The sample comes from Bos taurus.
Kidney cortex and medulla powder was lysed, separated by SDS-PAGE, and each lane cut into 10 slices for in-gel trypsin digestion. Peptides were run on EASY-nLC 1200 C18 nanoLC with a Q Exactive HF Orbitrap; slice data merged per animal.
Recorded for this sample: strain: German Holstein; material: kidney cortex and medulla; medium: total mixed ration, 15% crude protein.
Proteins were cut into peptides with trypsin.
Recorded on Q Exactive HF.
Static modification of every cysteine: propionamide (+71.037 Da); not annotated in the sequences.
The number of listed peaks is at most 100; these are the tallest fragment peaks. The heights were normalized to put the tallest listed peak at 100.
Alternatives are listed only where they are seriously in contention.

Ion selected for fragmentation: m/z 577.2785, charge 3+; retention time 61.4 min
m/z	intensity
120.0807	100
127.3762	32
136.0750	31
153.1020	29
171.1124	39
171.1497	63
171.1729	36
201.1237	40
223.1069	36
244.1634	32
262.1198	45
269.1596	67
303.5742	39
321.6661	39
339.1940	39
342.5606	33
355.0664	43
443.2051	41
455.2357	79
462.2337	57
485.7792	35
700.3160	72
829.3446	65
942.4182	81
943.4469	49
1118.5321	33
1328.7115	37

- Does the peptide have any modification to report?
  No, nothing to report.

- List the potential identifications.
  LSFNPTQLEEQCHI
How sure: high

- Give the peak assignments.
  120.0807 F immonium, 201.1237 b2, 262.1198 internal-FN, 269.1596 y2, 443.2051 y3, 462.2337 b4, 700.3160 y5, 829.3446 y6, 942.4182 y7

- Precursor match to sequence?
  Calculated m/z: 577.2786; error: -0.3 ppm.

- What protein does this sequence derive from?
  Beta-lactoglobulin (LGB, P02754), residues 165 to 178 (shared; other genes: 2).

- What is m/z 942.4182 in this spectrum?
  m/z 942.4182 = y7; the last 7 residues (LEEQCHI), charge 1+.

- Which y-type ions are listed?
  y2, y3, y5, y6 and y7.